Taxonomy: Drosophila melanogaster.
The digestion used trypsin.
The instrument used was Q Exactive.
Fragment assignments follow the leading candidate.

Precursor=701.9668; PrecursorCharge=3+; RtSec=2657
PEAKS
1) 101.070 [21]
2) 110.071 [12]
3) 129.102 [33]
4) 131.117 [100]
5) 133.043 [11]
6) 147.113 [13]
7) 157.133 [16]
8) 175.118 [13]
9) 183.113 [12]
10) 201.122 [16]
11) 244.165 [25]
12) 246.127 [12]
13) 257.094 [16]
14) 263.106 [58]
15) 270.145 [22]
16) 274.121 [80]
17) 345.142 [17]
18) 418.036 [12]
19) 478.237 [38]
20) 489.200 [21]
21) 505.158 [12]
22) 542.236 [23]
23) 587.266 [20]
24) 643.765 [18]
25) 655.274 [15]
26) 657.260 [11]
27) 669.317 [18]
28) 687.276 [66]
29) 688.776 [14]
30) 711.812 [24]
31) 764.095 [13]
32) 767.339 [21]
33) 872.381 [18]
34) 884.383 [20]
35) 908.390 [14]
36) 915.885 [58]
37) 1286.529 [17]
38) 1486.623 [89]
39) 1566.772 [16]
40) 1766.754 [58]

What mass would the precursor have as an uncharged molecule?
Subtract 1.00728 from the m/z and multiply the result by 3: 2102.879 Da.

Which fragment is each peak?
m/z 175.118: y(1) +R
m/z 542.236: y(4) +YGM(ox)
m/z 657.260: y(5) +D
m/z 1286.529: y(10)
m/z 643.765: y(10)++
m/z 687.276: y(11)++ +S
m/z 1486.623: y(12) +L
m/z 872.381: y(14)++ +EQ
m/z 915.885: y(15)++ +S
m/z 274.121: b(2) +LC(cam)
m/z 478.237: y(4)-CH4SO
m/z 263.106: y(4)-NH3++
m/z 655.274: y(11)-CH4SO++
m/z 246.127: a(2)
m/z 183.113: internal LS-H2O
m/z 201.122: internal LS
m/z 345.142: internal SEQ
m/z 101.070: immonium Q
m/z 110.071: immonium H
m/z 133.043: immonium C(cam)

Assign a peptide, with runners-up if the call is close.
{"LC(cam)SEQLSSQNHYDYGM(ox)R": "very high"}

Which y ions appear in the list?
y1, y4, y5, y10, y11, y12, y14 and y15.

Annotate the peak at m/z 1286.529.
The signal at m/z 1286.529 is annotated y(10): the last 10 residues (SQNHYDYGMR), charge 1+.